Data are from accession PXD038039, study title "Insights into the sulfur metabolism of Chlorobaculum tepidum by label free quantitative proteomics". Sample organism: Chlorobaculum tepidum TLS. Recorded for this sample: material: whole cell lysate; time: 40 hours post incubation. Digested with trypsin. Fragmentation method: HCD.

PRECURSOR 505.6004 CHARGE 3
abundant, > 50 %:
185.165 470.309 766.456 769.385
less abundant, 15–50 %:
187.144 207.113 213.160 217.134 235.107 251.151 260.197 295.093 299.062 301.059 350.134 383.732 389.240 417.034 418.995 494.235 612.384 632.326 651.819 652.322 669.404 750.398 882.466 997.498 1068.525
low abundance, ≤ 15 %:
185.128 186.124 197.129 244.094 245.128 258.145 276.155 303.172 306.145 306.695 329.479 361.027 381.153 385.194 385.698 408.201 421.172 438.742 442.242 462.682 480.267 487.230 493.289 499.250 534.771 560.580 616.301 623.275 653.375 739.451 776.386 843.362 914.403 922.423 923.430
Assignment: VLAYADLHGADLEK 0.99
Modified residues: none
Elemental formula: C68H107N17O22
Share of listed intensity explained: 40%
Backbone bonds with an ion: 9 of 13
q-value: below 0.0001
Protein match: Pentapeptide repeat family protein (CT0918, Q8KDX6)
Residues: 279-292
Organism: Chlorobaculum tepidum
Measured neutral mass: 1513.779 Da
Fragment annotation: a2 = 185.165, b2 = 213.160, int(GAD) = 244.094, y2-H2O = 258.145, y2 = 276.155, int(AYA) = 306.145, int(YAD) = 350.134, int(HGAD) = 381.153, y7 2+ = 385.194, y3 = 389.240, int(AYAD) = 421.172, b8 2+ = 442.242, y9 2+ = 499.250, y10 2+ = 534.771, y11 2+ = 616.301, y6 = 632.326, y12 2+ = 651.819, y12 2+ isotope = 652.322, y7 = 769.385, y8 = 882.466, y9 = 997.498, y10 = 1068.525